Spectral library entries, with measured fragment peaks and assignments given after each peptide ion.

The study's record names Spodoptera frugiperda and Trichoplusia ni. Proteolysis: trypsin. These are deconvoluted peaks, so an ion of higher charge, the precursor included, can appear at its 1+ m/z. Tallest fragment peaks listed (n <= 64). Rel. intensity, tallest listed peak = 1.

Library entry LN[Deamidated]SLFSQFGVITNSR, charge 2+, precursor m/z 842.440
(1108.5734 1.000) = y10+
(1255.6422 0.645) = y11+
(893.4825 0.576) = y8+
(746.4155 0.553) = y7+
(298.1396 0.406) = b3-H2O+
(316.1501 0.330) = b3+
(1021.5424 0.299) = y9+
(120.0809 0.292) = F immonium
(590.3250 0.275) = y5+
(477.2418 0.243) = y4+
(175.1192 0.187) = y1+
(261.1558 0.176)
(401.2402 0.156)
(658.3401 0.154)
(229.1181 0.136) = b2+
(233.1650 0.133)
(136.0758 0.130)
(383.2294 0.127)
(463.2189 0.108) = internal N[Deamidated]SLF
(1368.7321 0.100) = y12+
(147.1127 0.091)
(201.1236 0.089) = a2+
(1003.5225 0.089) = y9-H2O+
(129.1023 0.085)
(216.0974 0.084) = internal SQ
(689.3950 0.078) = y6+
(435.2269 0.075) = internal SLFS
(213.1592 0.073) = internal VI
(1091.5587 0.072)
(270.1444 0.072)
(376.1932 0.070) = y3+
(199.1809 0.068)
(110.0718 0.067)
(185.1651 0.065) = internal VI-CO
(445.2084 0.063)
(173.1289 0.061)
(1167.6504 0.060)
(200.1397 0.059)
(384.2213 0.054)
(288.1560 0.053) = a3+
(203.0665 0.053) = internal N[Deamidated]S
(183.1496 0.049)
(131.1180 0.049)
(183.1132 0.048)
(227.1746 0.047)
(342.2030 0.046)
(133.0859 0.046)
(417.2133 0.045)
(242.1497 0.045)
(411.2248 0.044) = b4-H2O+
(243.1340 0.044)
(130.0863 0.044)
(211.1440 0.042)
(460.2154 0.041) = y4-NH3+
(271.1277 0.040)
(199.1075 0.040)
(235.1091 0.039) = internal FS
(1238.6211 0.038) = y11-NH3+
(234.1241 0.038)
(197.1286 0.038)
(729.3889 0.035) = y7-NH3+
(365.2207 0.034)
(367.1573 0.034)
(1455.7734 0.033)
How sure: confident, 98%

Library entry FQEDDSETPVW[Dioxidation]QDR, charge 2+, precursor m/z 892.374
(120.0809 1.000) = F immonium
(832.3941 0.727) = y6+
(165.1022 0.471)
(276.1342 0.428) = b2+
(933.4429 0.294) = y7+
(1149.5153 0.284) = y9+
(1508.6115 0.282) = y12+
(175.1189 0.249) = y1+
(619.2466 0.218) = y4-NH3+
(259.1079 0.199) = b2-NH3+
(1379.5704 0.172) = y11+
(1264.5427 0.157) = y10+
(1062.4844 0.123) = y8+
(636.2734 0.107) = y4+
(1490.6014 0.095) = y12-H2O+
(889.4171 0.071)
(418.2041 0.068) = y3+
(242.0812 0.063)
(405.1763 0.060) = b3+
(815.3720 0.059) = y6-NH3+
(258.1080 0.052) = internal QE
(348.1874 0.048)
(290.1457 0.041) = y2+
(1044.4714 0.039) = y8-H2O+
(241.0813 0.039)
(356.1071 0.036)
(429.1242 0.035)
(558.1680 0.035)
(735.3419 0.033) = y5+
(415.1971 0.033) = internal PVW[Dioxidation]
(199.0710 0.030) = internal SE-H2O
(1619.6407 0.030) = y13-NH3+
(1131.5057 0.030) = y9-H2O+
(915.4300 0.030) = y7-H2O+
(875.3707 0.029)
(248.1393 0.028) = a2+
(471.1357 0.028)
(186.0911 0.028)
(540.1555 0.028)
(373.1346 0.027) = internal QED
(463.2151 0.026)
(342.0927 0.026)
(388.1501 0.025) = b3-NH3+
(1618.6547 0.025) = y13-H2O+
(129.1025 0.024)
(1361.5612 0.024) = y11-H2O+
(470.1518 0.024)
(186.1235 0.023)
(217.0804 0.022) = internal SE
(314.0977 0.021)
(520.2035 0.021) = b4+
(231.1149 0.021)
(649.3148 0.020)
(213.0867 0.020)
(503.1771 0.020) = b4-NH3+
(1246.5302 0.019) = y10-H2O+
(411.1131 0.018)
(147.1126 0.018)
(641.2103 0.018)
(240.0974 0.018) = internal QE-H2O
(158.0921 0.017) = y1-NH3+
(300.0824 0.017)
(355.1238 0.017) = internal QED-H2O
(360.1551 0.017)
How sure: probable, 90%

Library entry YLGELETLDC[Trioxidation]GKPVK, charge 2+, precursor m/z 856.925
(136.0758 1.000) = Y immonium
(249.1599 0.938) = a2+
(343.2340 0.932) = y3+
(277.1546 0.378) = b2+
(300.1555 0.362) = internal LGE
(1008.5020 0.353) = y9+
(120.0811 0.335)
(129.1024 0.303) = y1-H2O+
(147.1129 0.301) = y1+
(679.3434 0.259) = y6+
(528.3504 0.258) = y5+
(794.3688 0.247) = y7+
(243.1339 0.237) = internal EL
(219.1494 0.230)
(968.5415 0.216)
(334.1765 0.212) = b3+
(907.4542 0.210) = y8+
(187.0714 0.162) = internal GE
(1119.5339 0.157) = y10-H2O+
(215.1392 0.155) = internal TL
(197.1285 0.147) = internal PV
(169.1337 0.138) = internal PV-CO
(186.1237 0.129) = internal GK
(130.0865 0.122) = y1-NH3+
(463.2188 0.114) = b4+
(742.4450 0.113)
(345.1784 0.111)
(234.1450 0.110)
(666.2756 0.109)
(435.2249 0.107) = a4+
(565.2271 0.106)
(471.3299 0.103) = y4+
(452.1444 0.098) = internal DC[Trioxidation]GK
(538.1805 0.095)
(1137.5471 0.095) = y10+
(175.1194 0.089)
(1436.6873 0.082) = y13+
(326.1703 0.082) = internal LET-H2O
(171.1130 0.081) = internal LG
(363.1880 0.077)
(110.0716 0.066)
(418.1985 0.061)
(325.2242 0.060) = y3-H2O+
(1250.6324 0.060) = y11+
(246.1815 0.058) = y2+
(344.1839 0.057) = internal LET
(330.1660 0.053) = internal TLD
(429.1989 0.052) = internal GELE
(337.1174 0.050) = internal C[Trioxidation]GK
(886.4988 0.050)
(247.1448 0.048)
(413.2425 0.048) = internal LGEL
(441.1970 0.047)
(277.1199 0.046)
(159.0768 0.044) = internal GE-CO
(531.2841 0.043)
(201.1234 0.042) = internal LD-CO
(476.2754 0.042)
(625.3230 0.042)
(1001.5289 0.041)
(213.0874 0.040)
(704.3859 0.039)
(244.0927 0.038)
(229.1172 0.038) = internal LD
How sure: probable, 90%